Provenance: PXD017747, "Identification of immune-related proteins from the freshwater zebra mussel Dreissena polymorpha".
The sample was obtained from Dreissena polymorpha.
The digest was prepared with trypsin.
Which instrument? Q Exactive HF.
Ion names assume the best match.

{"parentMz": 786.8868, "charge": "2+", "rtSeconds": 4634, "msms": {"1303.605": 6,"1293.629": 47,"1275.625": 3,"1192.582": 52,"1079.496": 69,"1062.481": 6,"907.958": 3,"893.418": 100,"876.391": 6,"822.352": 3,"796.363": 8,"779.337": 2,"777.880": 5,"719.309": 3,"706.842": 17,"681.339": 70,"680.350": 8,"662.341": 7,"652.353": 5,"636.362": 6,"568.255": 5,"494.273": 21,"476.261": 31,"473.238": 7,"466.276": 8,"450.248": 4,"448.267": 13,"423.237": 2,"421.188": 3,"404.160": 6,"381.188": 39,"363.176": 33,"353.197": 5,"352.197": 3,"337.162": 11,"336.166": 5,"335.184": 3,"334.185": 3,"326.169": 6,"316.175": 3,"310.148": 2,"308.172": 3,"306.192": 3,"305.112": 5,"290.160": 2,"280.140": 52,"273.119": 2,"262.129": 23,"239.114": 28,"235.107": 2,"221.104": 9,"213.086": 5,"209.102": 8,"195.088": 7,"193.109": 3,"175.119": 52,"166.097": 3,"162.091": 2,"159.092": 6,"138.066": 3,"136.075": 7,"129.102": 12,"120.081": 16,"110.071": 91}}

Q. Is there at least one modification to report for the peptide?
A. Negative.

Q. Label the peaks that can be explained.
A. 893.418 y7; 110.071 imm. H; 681.339 y5; 1079.496 y8; 175.119 y1; 280.140 b3; 1192.582 y9; 1293.629 y10; 381.188 b4; 363.176 b4-18; 476.261 b5-18; 239.114 int. HT; 262.129 b3-18; 494.273 b5; 706.842 y11-18^2; 120.081 imm. F; 221.104 int. HT-18; 466.276 a5; 209.102 int. AH; 796.363 y6; 680.350 b6; 662.341 b6-18; 473.238 int. PDLF; 876.391 y7-17; 326.169 int. PDL; 159.092 imm. W; 404.160 y3-17; 568.255 y4; 777.880 prec-18^2; 213.086 int. PD; 652.353 a6; 352.197 int. HTL; 1275.625 y10-18; 421.188 y3; 719.309 int. PDLFMD; 334.185 int. HTL-18; 273.119 y2-17; 779.337 y6-17; 423.237 int. AHTL

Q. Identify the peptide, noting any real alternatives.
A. AAHTLWPDLFMDR
Probability correct: 99%

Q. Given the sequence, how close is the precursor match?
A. Theory gives m/z 786.8850; the error is then +2.3 ppm.

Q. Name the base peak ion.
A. Assignment for m/z 893.418: y7, i.e. the last 7 residues (PDLFMDR), charge 1+.

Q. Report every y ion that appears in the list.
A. y1, y3, y4, y5, y6, y7, y8, y9 and y10.